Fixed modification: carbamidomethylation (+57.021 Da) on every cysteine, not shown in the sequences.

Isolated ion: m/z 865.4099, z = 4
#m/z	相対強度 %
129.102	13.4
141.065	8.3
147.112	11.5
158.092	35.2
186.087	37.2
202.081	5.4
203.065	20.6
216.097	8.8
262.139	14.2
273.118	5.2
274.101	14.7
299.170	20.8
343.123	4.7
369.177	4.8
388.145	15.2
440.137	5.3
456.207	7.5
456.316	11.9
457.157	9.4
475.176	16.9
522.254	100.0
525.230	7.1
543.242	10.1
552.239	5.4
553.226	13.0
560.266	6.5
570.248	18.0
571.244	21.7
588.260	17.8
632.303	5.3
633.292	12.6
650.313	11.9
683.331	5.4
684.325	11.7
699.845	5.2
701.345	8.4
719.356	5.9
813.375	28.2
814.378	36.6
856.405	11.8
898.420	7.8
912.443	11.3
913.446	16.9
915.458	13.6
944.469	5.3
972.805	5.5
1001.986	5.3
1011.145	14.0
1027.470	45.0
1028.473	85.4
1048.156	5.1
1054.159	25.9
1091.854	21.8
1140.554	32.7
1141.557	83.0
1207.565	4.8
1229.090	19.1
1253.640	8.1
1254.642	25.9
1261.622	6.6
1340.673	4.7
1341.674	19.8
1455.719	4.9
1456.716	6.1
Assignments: 129.102 (y1-H2O), 147.112 (y1), 158.092 (a2), 186.087 (b2), 299.170 (b3), 369.177 (internal PVGD), 525.230 (b5-H2O), 543.242 (b5), 699.845 (y14(2+)), 701.345 (y20(3+)), 719.356 (y7), 944.469 (y18(2+)), 972.805 (y27(3+)), 1001.986 (y19(2+)), 1011.145 (y28(3+)), 1054.159 (y29(3+)), 1091.854 (y30(3+)), 1229.090 (y23(2+)), 1261.622 (y13)
Candidates, best first:
#1 NALEDAEMKPEEVDYINVHGTSTPVGDISEAK [90%]
PTMs: none | Chemical formula: C147H232N38O56S | Theoretical neutral mass: 3457.6195 Da | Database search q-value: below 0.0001 | Measured neutral mass: 3457.610 Da
Probable co-eluting peptide: SDANSLIDVYQPYDK [z=2] - 203.065 (b2), 262.139 (y2), 274.101 (b3), 388.145 (b4), 475.176 (b5), 522.254 (y4), 588.260 (b6), 650.313 (y5), 813.375 (y6), 912.443 (y7), 1027.470 (y8), 1140.554 (y9), 1253.640 (y10), 1340.673 (y11)

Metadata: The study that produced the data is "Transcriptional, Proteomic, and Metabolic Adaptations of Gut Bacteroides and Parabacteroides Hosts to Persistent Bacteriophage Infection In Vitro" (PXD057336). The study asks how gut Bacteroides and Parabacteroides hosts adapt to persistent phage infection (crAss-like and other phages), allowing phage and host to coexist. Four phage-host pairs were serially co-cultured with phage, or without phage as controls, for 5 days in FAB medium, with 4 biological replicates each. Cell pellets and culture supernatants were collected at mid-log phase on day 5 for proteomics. Enzymatic digestion was performed using trypsin. Spectra were recorded on Orbitrap Exploris 480 using HCD fragmentation.